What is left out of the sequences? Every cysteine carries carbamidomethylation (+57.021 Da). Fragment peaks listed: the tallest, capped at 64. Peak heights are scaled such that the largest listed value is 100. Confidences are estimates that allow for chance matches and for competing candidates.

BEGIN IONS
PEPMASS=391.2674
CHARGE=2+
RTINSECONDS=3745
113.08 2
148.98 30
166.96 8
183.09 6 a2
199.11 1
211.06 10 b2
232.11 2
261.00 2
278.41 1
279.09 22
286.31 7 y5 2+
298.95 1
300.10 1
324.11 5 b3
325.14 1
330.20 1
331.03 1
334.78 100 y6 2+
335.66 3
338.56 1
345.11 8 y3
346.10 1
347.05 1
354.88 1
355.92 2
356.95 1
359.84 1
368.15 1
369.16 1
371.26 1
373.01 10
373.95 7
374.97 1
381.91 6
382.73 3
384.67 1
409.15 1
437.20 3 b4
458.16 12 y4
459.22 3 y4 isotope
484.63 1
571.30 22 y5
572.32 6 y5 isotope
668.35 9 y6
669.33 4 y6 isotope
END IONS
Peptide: IPIIIGR
Conf.: 99%
Modified residues: none; Calculated mass: 780.5222 Da; Error: -2.4 ppm; Bond coverage: 4 of 6; From protein: Uncharacterized protein (PIBRA_LOCUS9406, A0A9P0TKB2); Protein positions: 5-11

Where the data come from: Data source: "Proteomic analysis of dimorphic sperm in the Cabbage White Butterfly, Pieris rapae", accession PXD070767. The biological source of the sample is Pieris rapae rapae. The study characterizes the sperm proteome of the Cabbage White butterfly, comparing fertilizing eupyrene sperm with anucleate apyrene sperm. Sperm morphs were separated by panning from wild-caught adult males, pooled three males per biological replicate (six per morph), and analyzed label-free with technical replicates. Sperm from ejaculatory duct separated by panning in PBS with protease inhibitor, pelleted; tryptic peptides on 50 cm PepMap C18, 240 min gradient, Orbitrap Fusion Lumos DDA positive mode, CID MS2; label-free quantification in Proteome Discoverer 2.4. The sample: health: wild-caught adult male. The proteins had been digested by trypsin. Recorded with CID fragmentation (instrument: Orbitrap Fusion Lumos). Expect fragment mass errors of up to 0.5 m/z.